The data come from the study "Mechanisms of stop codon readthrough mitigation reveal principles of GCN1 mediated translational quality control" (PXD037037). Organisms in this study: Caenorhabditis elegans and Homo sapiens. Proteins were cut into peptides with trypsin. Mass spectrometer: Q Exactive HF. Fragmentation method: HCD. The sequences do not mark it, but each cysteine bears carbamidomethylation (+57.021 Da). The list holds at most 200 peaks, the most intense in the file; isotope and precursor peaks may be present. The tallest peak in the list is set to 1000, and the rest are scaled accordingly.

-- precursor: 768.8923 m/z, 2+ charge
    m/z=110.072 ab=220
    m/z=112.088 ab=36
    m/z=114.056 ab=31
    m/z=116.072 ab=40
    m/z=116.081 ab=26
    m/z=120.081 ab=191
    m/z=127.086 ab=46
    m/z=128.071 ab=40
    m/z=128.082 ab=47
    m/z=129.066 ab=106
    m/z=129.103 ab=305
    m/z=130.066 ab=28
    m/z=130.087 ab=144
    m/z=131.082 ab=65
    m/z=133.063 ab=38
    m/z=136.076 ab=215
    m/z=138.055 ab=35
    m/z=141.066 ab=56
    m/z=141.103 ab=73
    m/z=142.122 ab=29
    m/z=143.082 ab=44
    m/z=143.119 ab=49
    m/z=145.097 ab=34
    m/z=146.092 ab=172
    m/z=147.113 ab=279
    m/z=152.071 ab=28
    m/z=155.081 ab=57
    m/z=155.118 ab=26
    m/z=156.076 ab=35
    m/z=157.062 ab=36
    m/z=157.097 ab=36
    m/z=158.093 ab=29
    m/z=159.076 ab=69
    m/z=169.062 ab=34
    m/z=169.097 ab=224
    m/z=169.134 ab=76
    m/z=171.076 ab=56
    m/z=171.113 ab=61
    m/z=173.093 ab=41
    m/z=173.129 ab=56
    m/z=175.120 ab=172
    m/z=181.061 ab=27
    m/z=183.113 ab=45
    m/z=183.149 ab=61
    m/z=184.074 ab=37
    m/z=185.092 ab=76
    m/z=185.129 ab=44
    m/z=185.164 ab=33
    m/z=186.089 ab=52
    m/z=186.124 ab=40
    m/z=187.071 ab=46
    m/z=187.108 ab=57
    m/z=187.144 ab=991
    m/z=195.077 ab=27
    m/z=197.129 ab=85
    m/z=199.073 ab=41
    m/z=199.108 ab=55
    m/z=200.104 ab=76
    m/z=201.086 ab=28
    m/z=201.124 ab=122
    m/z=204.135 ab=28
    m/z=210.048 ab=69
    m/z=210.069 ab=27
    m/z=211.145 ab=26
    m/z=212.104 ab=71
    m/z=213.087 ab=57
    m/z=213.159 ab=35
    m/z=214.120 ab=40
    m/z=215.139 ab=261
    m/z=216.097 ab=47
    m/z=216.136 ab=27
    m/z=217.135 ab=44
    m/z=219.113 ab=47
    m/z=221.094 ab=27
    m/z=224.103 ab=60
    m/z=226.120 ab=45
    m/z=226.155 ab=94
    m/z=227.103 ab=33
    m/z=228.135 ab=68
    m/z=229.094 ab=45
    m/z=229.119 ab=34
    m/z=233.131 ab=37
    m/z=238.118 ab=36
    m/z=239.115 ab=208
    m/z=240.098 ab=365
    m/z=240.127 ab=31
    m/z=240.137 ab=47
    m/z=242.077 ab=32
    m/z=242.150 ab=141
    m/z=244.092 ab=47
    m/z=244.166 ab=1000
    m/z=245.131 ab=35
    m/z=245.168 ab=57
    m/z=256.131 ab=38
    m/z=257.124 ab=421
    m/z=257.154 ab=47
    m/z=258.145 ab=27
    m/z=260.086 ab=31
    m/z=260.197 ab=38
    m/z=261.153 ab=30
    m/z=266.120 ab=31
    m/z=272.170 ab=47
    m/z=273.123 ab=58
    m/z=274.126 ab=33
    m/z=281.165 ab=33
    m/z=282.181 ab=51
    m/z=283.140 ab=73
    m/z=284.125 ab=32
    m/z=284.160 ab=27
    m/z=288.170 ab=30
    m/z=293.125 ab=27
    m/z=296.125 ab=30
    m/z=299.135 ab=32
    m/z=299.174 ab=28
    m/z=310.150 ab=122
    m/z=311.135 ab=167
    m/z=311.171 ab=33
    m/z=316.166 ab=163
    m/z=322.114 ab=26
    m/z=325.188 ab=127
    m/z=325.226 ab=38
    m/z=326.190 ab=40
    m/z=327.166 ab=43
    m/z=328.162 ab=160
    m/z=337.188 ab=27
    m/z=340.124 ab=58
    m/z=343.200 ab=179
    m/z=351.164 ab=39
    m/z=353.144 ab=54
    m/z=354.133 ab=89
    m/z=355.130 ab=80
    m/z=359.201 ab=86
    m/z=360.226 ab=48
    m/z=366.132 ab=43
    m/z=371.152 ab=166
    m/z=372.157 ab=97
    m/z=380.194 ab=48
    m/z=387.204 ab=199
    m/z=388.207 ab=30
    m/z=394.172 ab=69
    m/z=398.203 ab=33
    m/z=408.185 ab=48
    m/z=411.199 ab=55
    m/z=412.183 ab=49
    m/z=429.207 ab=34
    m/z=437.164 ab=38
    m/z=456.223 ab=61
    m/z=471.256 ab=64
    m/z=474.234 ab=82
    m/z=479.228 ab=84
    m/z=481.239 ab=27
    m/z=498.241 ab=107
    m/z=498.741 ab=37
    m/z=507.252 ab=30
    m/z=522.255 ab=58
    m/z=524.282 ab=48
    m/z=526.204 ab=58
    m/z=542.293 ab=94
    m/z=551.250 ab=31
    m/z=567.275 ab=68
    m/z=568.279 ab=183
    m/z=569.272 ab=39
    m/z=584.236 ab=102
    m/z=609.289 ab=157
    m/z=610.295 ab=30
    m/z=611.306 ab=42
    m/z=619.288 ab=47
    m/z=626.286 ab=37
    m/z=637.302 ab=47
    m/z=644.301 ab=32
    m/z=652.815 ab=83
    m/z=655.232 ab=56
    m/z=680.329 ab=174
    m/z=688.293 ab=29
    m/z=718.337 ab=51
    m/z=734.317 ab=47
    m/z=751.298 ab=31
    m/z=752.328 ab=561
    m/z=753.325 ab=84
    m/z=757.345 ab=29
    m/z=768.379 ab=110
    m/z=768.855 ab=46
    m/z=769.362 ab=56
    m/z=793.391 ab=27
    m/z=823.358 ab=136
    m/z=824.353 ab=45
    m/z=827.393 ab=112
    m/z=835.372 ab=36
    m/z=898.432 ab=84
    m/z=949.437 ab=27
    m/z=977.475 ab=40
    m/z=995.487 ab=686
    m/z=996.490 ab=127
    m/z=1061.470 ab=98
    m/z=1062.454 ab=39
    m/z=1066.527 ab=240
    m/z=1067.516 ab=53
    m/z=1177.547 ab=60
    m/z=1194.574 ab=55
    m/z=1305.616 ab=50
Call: TIQQAPAFASYDPK
Match confidence: firm, 99%
Modifications: none | Elemental formula: C70H105N17O22 | Explained intensity: 49% | Backbone bonds with an ion: 11 of 13 | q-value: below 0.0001 | Protein match: VWFA domain-containing protein (kola-1, Q8IFX6) | Protein positions: 127-140 | Protein's organism: Caenorhabditis elegans | Order not fixed by the main ion series: T1-I2, Y11-D12
Interpreted peaks: 244.166 is y2, 187.144 is a2, 995.487 is y9, 257.124 is internal QQ, 129.103 is y1-H2O, 147.113 is y1, 215.139 is b2, 1066.527 is y10, 169.097 is internal AP, 136.076 is immonium Y, 387.204 is internal APAF, 120.081 is immonium F, 343.200 is b3, 680.329 is y6, 316.166 is internal PAF, 328.162 is internal QQA, 609.289 is y5, 130.087 is y1-NH3, 242.150 is internal IQ, 996.490 is y9 iso1, 325.188 is b3-H2O, 827.393 is y7, 498.241 is y9^2+, 542.293 is b5, 226.155 is y2-H2O, 197.129 is b2-H2O, 898.432 is y8, 652.815 is y12-H2O^2+, 474.234 is internal PAFAS, 185.092 is internal DP-CO, 200.104 is internal QA, 141.103 is internal AP-CO, 159.076 is internal AS, 131.082 is internal AS-CO, 471.256 is b4, 1177.547 is y11-NH3, 522.255 is y4, 213.087 is internal DP, 245.168 is y2 iso1, 141.066 is internal AS-H2O, 1194.574 is y11, 1305.616 is y12-NH3, 524.282 is b5-H2O, 219.113 is internal AF, 637.302 is internal PAFASY, 366.132 is internal SYD, 977.475 is y9-H2O, 326.190 is b3-H2O iso1, 437.164 is internal ASYD, 498.741 is y9^2+ iso1, 610.295 is y5 iso1, 388.207 is internal APAF iso1